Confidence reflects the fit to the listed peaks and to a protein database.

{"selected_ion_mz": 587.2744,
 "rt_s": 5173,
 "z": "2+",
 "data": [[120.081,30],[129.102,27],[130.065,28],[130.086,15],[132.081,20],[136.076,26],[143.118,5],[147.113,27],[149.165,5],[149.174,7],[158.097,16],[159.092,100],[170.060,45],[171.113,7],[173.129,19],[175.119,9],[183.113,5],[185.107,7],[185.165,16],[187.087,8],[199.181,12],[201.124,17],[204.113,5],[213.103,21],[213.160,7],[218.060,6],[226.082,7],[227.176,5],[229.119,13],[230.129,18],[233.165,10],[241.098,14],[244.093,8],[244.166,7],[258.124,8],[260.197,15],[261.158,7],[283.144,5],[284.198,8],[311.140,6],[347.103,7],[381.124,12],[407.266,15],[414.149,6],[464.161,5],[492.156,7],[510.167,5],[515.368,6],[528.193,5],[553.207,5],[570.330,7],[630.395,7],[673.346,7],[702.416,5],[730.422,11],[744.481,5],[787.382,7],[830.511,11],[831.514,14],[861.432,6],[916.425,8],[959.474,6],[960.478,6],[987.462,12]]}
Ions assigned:
147.113	y1 +K
260.197	y2 +I
407.266	y3 +F
570.330	y4 +Y
787.382	y6 +NC
916.425	y7 +E
987.462	y8 +A
258.124	b2 +WA
129.102	y1-H2O
130.086	y1-NH3
230.129	a2
347.103	int ENC
381.124	int NCY
414.149	int CYF
510.167	int ENCY
528.193	int NCYF
120.081	imm. F
136.076	imm. Y
159.092	imm. W
Hits:
  WAENCYFIK (confidence 99%)
Precursor mass error: +1.5 ppm | Matched intensity: 44% | Cleavages seen: 7 of 8 | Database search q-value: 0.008 | Stretches of unproven order: N4-C5

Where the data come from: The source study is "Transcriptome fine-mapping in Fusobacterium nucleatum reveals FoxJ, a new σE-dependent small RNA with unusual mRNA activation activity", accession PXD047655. The sample comes from Fusobacterium nucleatum subsp. nucleatum ATCC 23726. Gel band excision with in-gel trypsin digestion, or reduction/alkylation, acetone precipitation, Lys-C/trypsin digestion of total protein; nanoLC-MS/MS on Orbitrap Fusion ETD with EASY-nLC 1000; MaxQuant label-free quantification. Conditions of this sample: strain: ATCC 23726; material: cells; genome: NZ_CP028109.1. The proteins were cleaved with trypsin. Fragmentation: HCD; instrument: Orbitrap Fusion.